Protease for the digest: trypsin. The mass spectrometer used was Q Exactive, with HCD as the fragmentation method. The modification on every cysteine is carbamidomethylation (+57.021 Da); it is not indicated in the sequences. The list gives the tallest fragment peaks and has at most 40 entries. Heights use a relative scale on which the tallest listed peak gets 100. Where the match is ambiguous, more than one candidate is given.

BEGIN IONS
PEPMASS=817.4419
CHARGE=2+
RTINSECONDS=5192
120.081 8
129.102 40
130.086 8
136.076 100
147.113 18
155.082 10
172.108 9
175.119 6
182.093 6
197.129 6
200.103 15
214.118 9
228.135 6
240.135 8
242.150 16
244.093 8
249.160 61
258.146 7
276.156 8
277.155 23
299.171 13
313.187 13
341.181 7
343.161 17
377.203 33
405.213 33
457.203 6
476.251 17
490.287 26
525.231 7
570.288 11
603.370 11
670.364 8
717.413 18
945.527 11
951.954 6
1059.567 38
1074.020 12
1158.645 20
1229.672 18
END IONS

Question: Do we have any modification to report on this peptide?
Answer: No, none to report.

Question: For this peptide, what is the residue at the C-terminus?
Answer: K, that is, lysine.

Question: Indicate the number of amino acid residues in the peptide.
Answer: Number of residues: 14.

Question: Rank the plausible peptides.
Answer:
  YLQAVNEVNIITEK (confidence 0.99)

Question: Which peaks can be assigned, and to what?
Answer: 129.102 -> y1-18; 130.086 -> y1-17; 136.076 -> Imm-Y; 147.113 -> y1; 172.108 -> internal QA-28; 200.103 -> internal QA; 214.118 -> internal VN; 228.135 -> internal NI; 242.150 -> internal LQ; 244.093 -> internal NE; 249.160 -> a2; 258.146 -> y2-18; 276.156 -> y2; 277.155 -> b2; 299.171 -> internal QAV; 313.187 -> internal LQA; 343.161 -> internal VNE; 377.203 -> y3; 405.213 -> b3; 457.203 -> internal NEVN; 476.251 -> b4; 490.287 -> y4; 603.370 -> y5; 670.364 -> y12-18^2; 717.413 -> y6; 945.527 -> y8; 1059.567 -> y9; 1158.645 -> y10; 1229.672 -> y11

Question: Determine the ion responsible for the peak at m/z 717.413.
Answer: The peak at m/z 717.413 comes from y6, that is, the last 6 residues (NIITEK), charge 1+.